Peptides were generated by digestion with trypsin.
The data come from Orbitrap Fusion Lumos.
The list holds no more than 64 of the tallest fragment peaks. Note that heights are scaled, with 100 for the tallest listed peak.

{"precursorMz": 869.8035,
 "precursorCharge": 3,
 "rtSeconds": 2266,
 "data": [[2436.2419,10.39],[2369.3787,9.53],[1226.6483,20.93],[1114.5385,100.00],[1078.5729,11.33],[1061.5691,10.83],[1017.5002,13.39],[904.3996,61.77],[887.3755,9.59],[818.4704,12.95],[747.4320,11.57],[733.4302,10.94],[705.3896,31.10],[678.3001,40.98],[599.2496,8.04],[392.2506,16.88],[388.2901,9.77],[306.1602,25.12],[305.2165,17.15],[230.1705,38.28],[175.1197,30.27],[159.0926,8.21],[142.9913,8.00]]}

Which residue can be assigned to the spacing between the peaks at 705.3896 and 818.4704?
Spacing 113.0808 -> leucine or isoleucine (L/I), residue mass 113.0841.

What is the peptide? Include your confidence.
[+304.2071]-SQGQLNEK[+304.2071]PLPEGWEMR
Posterior probability: 0.99

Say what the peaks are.
y9 (1114.5385), y7 (904.3996), y5 (678.3001), b4 (705.3896), y1 (175.1197), y2 (306.1602), cleaved tag (305.2165), b1 (392.2506), y8 (1017.5002), b5 (818.4704), b8++ (747.4320), b14-NH3++ (1078.5729), b7 (1061.5691), y7-NH3 (887.3755), imm W (159.0926), int PEGWE (599.2496)

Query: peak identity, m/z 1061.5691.
The identity of the m/z 1061.5691 peak is b7: the first 7 residues (SQGQLNE), charge 1+.